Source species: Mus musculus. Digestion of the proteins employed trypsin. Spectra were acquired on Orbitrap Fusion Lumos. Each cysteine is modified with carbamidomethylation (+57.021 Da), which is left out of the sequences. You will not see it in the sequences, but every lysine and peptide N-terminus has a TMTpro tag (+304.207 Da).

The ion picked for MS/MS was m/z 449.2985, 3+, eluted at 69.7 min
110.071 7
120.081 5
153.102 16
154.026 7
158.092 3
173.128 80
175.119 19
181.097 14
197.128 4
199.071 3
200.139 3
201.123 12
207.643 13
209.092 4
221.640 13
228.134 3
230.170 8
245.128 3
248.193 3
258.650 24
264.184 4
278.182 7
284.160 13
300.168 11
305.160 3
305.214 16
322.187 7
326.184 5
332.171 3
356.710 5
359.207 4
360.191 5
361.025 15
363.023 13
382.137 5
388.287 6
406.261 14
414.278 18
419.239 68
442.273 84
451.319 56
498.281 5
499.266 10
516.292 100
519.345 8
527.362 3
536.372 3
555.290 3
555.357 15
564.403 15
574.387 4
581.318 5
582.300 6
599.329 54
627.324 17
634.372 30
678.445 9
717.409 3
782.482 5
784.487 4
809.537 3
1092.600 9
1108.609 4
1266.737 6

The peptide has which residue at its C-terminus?
Lysine (K)

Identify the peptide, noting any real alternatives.
HLIGGIK 95%

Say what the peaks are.
110.071,imm H
221.640,b1^2+
228.134,internal-IGG
278.182,b2^2+
305.214,intact tag
414.278,a1
442.273,b1
451.319,y1
527.362,a2
555.357,b2
564.403,y2
678.445,y4
782.482,b5

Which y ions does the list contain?
y1, y2 and y4.